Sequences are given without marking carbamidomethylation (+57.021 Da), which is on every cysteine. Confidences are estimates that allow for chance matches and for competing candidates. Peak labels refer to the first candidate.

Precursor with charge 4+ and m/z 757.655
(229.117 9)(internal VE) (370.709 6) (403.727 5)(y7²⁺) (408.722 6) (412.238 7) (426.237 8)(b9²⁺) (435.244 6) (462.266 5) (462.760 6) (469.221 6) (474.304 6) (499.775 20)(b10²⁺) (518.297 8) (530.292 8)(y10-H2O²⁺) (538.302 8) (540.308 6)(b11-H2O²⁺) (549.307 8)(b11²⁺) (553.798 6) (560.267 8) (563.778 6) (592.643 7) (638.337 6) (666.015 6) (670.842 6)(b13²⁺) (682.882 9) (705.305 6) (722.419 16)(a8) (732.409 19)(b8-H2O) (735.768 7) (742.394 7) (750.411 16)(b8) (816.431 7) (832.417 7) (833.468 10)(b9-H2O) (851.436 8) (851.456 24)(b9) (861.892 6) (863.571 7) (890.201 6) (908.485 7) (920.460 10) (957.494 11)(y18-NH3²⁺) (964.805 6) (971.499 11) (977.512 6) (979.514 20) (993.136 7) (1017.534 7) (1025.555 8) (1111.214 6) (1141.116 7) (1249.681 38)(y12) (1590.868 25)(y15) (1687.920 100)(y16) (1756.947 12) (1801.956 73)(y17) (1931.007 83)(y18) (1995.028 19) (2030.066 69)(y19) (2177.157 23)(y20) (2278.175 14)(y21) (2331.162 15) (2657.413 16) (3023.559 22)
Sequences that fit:
* EKGGPPALTFVENPDILATLSASGPHRPR, 90%
Calculated monoisotopic mass: 3026.5938 Da
Intensity explained: 63%
Backbone bonds with an ion: 9 of 28
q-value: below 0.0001
Organism: Caulobacter vibrioides
Observed mass: 3026.591 Da
Residues whose order the peaks leave open: E1-L8, D15-L17, A18-A22, S23-R29

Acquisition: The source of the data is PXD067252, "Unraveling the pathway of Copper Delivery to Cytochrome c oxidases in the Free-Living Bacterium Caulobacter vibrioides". Species sampled: Caulobacter vibrioides NA1000. Recorded for this sample: strain: NA1000; material: whole cells. Protein cleavage by trypsin. The instrument was timsTOF Pro.